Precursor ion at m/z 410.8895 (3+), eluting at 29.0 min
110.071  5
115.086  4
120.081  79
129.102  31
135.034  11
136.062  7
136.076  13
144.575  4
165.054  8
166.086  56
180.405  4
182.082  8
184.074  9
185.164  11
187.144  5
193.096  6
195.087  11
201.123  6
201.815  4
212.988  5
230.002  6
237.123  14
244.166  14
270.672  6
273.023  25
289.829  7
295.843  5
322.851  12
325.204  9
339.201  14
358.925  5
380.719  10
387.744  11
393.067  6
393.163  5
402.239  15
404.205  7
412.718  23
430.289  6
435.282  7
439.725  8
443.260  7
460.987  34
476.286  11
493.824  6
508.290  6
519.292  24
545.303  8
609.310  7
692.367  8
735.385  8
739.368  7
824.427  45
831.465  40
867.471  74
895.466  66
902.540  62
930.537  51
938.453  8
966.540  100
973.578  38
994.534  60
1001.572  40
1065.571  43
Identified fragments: y1 = 166.086, y2 = 237.123, b4^2+ = 270.672, b5^2+ = 339.201, b6 = 824.427, b6^2+ = 412.718, b7 = 895.466, b8 = 994.534, b9 = 1065.571, b6-NH3^2+ = 404.205, b7-CH4SO = 831.465, b7-NH3^2+ = 439.725, b8-CH4SO = 930.537, b9-CH4SO = 1001.572, a7 = 867.471, a8 = 966.540, imm(H) = 110.071, imm(F) = 120.081
Potential peptides: {"RLRNHM[Oxidation]AVAF": 0.99}
Molecular formula: C53H87N19O13S
Mass error: +1.2 ppm
Matched intensity: 58%
Bond coverage: 6 of 9
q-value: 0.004
Protein: Cytochrome c oxidase subunit 6C (COX6C, P09669)
Observed mass: 1229.647 Da
Order taken from the database: R1-N4

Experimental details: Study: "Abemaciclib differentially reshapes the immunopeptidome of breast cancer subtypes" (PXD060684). Sample: Homo sapiens. The sample: strain: CAMA-1; material: cell line; health: breast adenocarcinoma (HR+); treatment: abemaciclib. The peptides were not produced by a protease digestion step. Spectrometer: LTQ FT.